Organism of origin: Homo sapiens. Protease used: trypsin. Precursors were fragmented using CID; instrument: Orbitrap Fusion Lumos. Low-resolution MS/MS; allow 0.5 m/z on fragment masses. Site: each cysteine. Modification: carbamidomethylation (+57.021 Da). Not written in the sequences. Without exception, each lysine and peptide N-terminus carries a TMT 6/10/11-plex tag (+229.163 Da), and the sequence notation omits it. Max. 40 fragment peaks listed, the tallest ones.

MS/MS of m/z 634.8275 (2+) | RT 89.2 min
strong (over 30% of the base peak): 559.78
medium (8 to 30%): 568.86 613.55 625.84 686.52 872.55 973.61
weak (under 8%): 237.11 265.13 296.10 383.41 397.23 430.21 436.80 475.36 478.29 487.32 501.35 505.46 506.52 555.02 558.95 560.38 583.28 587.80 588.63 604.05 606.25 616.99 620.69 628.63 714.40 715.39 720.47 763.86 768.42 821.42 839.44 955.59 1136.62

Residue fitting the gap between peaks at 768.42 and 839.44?
Observed difference: 71.02. Matching residue: alanine (A). Residue mass: 71.04.

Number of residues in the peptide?
10 amino acid residues.

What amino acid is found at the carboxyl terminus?
Residue: asparagine (N).

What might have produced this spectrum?
TVAGGAWTYN
Est. probability: 99%
Could also be: none

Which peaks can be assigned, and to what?
y2 = 296.10 | y3 = 397.23 | b2 = 430.21 | b3 = 501.35 | y4 = 583.28 | p-H2O(2+) = 625.84 | b6 = 686.52 | y7 = 768.42 | y8-H2O = 821.42 | y8 = 839.44 | b7 = 872.55 | b8-H2O = 955.59 | b8 = 973.61 | b9 = 1136.62

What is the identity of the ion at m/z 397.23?
mz=397.23; ion=y3; description=the last 3 residues (TYN), charge 1+